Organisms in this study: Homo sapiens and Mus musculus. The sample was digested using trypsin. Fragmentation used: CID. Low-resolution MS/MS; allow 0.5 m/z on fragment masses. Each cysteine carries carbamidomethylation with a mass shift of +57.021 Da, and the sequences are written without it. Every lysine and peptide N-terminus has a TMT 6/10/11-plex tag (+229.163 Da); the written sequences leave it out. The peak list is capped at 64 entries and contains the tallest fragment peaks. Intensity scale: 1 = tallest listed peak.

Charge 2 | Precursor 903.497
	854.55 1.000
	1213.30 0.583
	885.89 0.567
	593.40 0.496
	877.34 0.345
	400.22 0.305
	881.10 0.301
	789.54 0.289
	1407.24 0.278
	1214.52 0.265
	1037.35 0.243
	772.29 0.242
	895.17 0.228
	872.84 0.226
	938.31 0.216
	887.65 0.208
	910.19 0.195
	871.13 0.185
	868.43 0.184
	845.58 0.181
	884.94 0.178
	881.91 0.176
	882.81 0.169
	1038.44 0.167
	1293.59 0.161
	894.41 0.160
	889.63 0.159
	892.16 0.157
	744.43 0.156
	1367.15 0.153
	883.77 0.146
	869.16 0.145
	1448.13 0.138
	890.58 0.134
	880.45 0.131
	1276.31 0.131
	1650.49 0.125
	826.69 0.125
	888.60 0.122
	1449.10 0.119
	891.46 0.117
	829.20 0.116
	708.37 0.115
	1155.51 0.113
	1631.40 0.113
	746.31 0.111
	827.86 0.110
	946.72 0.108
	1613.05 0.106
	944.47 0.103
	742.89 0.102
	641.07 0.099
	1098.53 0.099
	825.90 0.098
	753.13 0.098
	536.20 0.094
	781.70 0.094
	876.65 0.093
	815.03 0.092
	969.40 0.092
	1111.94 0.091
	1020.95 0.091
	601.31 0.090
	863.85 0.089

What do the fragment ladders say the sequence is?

The precursor has m/z 903.497 and charge 2+, which gives a neutral mass of 1804.979 Da.

Beginning at water plus a proton (19.018), read the y ions from the C-terminus:
y2 536.20: +517.18 = a gap, perhaps C(+57.02) + K(+229.16)
y3 593.40: +57.20 = G
y4 708.37: +114.97 = D
y6 938.31: +229.94 = a gap, perhaps D + D, or E + T, or M + V
y7 1037.35: +99.04 = V
y9 1293.59: +256.24 = perhaps Q + Q
From the last y ion to the whole peptide (MH+): 512.40 = a gap, perhaps P + W, after taking off the terminal +229.16

b ladder, starting at 1.007 for a proton, read from the N-terminus:
b2 400.22: +399.21 = a gap, perhaps A + V, or G + L/I, after taking off the terminal +229.16
b? 868.43: +468.21 = residues not identified by this step
b? 969.40: +100.97 = T
b? 1098.53: +129.13 = E
b? 1213.30: +114.77 = D
Subtract the last b ion from the whole peptide (MH+, less water): 574.68 = residues not identified by this step

Across the two ladders, b 400.22 to the complement of y 1293.59: 113.18 = L/I

Reading, N- to C-terminus: {399.21}L{256.24}VTEDG{517.18} (unresolved stretches are given as masses). L = Leu or Ile.

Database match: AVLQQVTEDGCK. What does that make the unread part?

(+229.16)-AV accounts for the 399.21 gap (calc. 399.268).
QQ accounts for the 256.24 gap (calc. 256.117).
C(+57.02)K(+229.16) accounts for the 517.18 gap (calc. 517.289).
The whole peptide comes to 1804.976 Da, against 1804.979 measured.

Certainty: 99%
Labelled peaks: 400.22 b2, 536.20 y2, 593.40 y3, 708.37 y4, 868.43 b6, 894.41 prec-H2O^2, 938.31 y6, 969.40 b7, 1037.35 y7, 1038.44 y7 iso1, 1098.53 b8, 1213.30 b9, 1293.59 y9